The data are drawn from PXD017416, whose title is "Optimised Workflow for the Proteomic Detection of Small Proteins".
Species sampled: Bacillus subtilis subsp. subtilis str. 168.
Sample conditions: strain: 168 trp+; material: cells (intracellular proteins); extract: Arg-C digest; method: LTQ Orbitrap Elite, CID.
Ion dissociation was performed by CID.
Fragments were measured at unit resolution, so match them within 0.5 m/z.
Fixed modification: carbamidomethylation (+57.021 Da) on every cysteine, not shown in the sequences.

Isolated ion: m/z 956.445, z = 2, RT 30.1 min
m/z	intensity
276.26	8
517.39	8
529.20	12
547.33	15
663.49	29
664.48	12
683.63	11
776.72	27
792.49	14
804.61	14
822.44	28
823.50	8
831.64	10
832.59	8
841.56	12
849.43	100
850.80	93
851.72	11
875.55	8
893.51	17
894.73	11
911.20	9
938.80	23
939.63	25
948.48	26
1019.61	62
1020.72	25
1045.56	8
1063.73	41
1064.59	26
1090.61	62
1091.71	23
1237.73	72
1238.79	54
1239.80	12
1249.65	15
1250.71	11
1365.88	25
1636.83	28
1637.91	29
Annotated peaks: 276.26 y(2) | 663.49 y(6) | 792.49 y(7) | 849.43 y(8) | 948.48 y(9) | 1019.61 y(10) | 1090.61 y(11) | 1237.73 y(12) | 1365.88 y(13) | 683.63 y(13)(2+) | 776.72 y(14)(2+) | 547.33 b(5) | 822.44 b(7) | 893.51 b(8) | 1063.73 b(10) | 1249.65 b(12) | 1636.83 b(16) | 529.20 b(5)-18 | 804.61 b(7)-18 | 875.55 b(8)-18 | 1045.56 b(10)-18 | 664.48 y(6) isotope | 823.50 b(7) isotope | 1020.72 y(10) isotope | 1064.59 b(10) isotope | 1091.71 y(11) isotope | 1238.79 y(12) isotope | 1250.71 b(12) isotope | 1637.91 b(16) isotope
Top candidate: SGSEWKFAAVGEGTNDTR
Probability correct: 0.99
PTMs: none | Calculated monoisotopic mass: 1910.8759 Da | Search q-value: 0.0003 | Protein: Stress response protein SCP2 (yceC, P81100) | Position in protein: 173-190 | Taxon: Bacillus subtilis | Measured neutral mass: 1910.875 Da